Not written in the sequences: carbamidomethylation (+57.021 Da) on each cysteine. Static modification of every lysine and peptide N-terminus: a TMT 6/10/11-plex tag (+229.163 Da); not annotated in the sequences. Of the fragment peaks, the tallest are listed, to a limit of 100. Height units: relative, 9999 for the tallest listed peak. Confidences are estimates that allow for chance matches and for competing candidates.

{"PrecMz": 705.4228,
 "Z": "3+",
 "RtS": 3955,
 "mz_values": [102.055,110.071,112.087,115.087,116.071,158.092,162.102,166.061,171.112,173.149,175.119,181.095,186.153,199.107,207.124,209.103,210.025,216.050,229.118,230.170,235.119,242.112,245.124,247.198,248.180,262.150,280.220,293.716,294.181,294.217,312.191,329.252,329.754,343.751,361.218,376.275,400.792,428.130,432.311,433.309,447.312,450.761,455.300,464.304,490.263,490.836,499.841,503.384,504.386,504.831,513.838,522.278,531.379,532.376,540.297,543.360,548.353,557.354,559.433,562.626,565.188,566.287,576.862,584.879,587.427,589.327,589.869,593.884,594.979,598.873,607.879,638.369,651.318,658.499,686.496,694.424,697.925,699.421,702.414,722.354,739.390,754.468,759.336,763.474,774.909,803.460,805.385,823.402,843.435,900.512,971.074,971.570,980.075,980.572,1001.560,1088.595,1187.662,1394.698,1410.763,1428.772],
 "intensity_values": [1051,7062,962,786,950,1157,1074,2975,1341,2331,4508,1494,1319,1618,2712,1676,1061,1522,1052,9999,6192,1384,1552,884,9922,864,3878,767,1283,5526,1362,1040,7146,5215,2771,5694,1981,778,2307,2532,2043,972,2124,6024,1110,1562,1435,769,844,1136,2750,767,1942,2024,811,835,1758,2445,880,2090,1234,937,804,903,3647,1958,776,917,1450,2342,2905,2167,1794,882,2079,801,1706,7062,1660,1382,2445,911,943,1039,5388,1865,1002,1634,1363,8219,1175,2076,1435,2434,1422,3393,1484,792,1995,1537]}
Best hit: KVP[Oxidation]QVSTPTLVEVSR
Reliability: 0.75
Alternative assignments: none of these - 0.25
Observed mass: 2113.247 Da
Labelled peaks: 102.055 -> imm E, 112.087 -> imm R-NH3, 158.092 -> y1-NH3+, 175.119 -> y1+, 230.170 -> cleaved tag, 245.124 -> y2-NH3+, 262.150 -> y2+, 294.181 -> int PTL-H2O, 294.217 -> b1++, 312.191 -> int PTL, 343.751 -> b2++, 361.218 -> y3+, 450.761 -> y8++, 455.300 -> b4-H2O++, 464.304 -> b4++, 490.263 -> y4+, 504.831 -> b5-H2O++, 513.838 -> b5++, 548.353 -> b6-H2O++, 557.354 -> b6++, 559.433 -> a1+, 587.427 -> b1+, 589.327 -> y5+, 598.873 -> b7-H2O++, 607.879 -> b7++, 658.499 -> a2+, 686.496 -> b2+, 697.925 -> b9-H2O++, 699.421 -> parent-H2O+++, 702.414 -> y6+, 754.468 -> b10-H2O++, 763.474 -> b10++, 803.460 -> y7+, 900.512 -> y8+, 1001.560 -> y9+, 1088.595 -> y10+, 1187.662 -> y11+, 1410.763 -> y13-H2O+, 1428.772 -> y13+

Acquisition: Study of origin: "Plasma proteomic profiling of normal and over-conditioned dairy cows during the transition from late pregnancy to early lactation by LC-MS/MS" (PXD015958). The sample is from Bos taurus. The enzyme used for digestion was trypsin. What were the spectra measured on? Q Exactive Plus.